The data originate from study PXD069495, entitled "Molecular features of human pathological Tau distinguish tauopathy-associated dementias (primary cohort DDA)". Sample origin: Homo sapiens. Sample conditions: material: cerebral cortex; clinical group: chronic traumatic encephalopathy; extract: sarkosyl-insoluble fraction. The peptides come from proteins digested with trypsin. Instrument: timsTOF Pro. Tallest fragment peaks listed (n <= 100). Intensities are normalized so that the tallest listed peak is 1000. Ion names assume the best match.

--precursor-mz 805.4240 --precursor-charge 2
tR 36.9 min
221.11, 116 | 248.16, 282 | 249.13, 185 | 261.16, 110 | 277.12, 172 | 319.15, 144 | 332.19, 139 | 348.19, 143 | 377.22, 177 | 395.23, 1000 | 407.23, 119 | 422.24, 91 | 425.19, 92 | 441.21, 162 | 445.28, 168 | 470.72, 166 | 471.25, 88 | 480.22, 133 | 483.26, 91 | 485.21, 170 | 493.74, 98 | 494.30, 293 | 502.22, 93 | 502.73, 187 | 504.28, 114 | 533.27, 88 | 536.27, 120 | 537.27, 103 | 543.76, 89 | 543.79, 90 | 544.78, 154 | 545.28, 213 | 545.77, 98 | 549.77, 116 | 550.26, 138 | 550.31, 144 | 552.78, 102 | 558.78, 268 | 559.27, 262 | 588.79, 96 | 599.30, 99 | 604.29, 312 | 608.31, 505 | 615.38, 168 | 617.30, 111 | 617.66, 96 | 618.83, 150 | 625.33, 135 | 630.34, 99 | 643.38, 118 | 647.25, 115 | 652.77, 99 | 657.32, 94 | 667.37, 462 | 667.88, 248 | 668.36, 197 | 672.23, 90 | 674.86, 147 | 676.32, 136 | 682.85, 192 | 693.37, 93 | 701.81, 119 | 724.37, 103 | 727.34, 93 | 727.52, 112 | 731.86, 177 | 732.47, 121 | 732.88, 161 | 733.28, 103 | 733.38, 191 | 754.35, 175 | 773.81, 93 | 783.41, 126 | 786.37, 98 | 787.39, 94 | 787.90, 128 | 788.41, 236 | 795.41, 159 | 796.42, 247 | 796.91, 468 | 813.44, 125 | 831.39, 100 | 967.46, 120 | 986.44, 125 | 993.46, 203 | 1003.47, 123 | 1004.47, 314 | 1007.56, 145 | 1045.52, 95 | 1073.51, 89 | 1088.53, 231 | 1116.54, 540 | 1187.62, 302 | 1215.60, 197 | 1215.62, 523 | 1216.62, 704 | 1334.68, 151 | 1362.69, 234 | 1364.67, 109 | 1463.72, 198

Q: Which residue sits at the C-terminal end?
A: K, lysine.

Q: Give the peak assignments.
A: y(2)+ = 248.16, y(3)+ = 395.23, y(4)+ = 494.30, y(12)++ = 667.37, b(2)+ = 277.12, b(5)+ = 604.29, b(9)+ = 1003.47, b(10)+ = 1116.54, b(10)++ = 558.78, b(11)+ = 1215.62, b(11)++ = 608.31, b(12)+ = 1362.69, b(13)+ = 1463.72, y(3)-H2O+ = 377.22, y(11)-NH3++ = 630.34, b(9)-NH3+ = 986.44, b(10)-H2O++ = 549.77, b(10)-NH3++ = 550.26, b(11)-H2O++ = 599.30, a(2)+ = 249.13, a(11)+ = 1187.62, precursor-H2O++ = 796.42, precursor-NH3++ = 796.91, b(11)+ 13C = 1216.62

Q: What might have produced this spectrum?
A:
  FEGNRPTNSIVFTK: confident

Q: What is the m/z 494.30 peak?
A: The ion y(4)+ accounts for m/z 494.30: the last 4 residues (VFTK), charge 1+.

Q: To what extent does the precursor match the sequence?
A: m/z (calc) = 805.4203; error = +4.6 ppm.